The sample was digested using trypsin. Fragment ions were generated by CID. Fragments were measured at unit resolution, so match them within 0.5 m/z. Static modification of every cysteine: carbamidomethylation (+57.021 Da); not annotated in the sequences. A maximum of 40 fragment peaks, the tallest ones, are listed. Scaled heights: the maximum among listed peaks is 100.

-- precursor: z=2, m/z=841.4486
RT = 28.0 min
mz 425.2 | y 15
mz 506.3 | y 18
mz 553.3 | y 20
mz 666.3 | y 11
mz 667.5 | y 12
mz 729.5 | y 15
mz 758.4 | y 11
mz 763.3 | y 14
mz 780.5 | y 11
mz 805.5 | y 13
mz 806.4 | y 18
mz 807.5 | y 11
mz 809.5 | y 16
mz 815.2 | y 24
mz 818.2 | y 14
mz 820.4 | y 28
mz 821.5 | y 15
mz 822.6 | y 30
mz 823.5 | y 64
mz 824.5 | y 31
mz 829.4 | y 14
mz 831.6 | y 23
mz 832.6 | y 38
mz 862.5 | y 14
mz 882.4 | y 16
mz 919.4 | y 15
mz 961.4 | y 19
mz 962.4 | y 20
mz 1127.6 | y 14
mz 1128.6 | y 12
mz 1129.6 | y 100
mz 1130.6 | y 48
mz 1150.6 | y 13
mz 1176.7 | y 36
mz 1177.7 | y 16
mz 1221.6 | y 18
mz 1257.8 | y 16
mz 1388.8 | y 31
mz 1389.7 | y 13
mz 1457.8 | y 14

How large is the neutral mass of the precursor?
1680.883 Da, where the mass equals 2 times (m/z − 1.00728).

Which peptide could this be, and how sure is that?
SHAEKPLVGSVAPDFK (prob. 99%)

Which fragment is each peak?
ion	m/z
b4	425.2
y4	506.3
b5	553.3
y14(2+)	729.5
y7 or b7	763.3
y8	820.4
y8 M+1	821.5
p-H2O(2+)	832.6
b8	862.5
y9 or b9	919.4
y11	1129.6
y11 M+1	1130.6
b12	1176.7
b12 M+1	1177.7
y12	1257.8
b14	1388.8
b14 M+1	1389.7
y14	1457.8

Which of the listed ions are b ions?
b4, b5, b8, b12 and b14.

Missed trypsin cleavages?
Count: 0.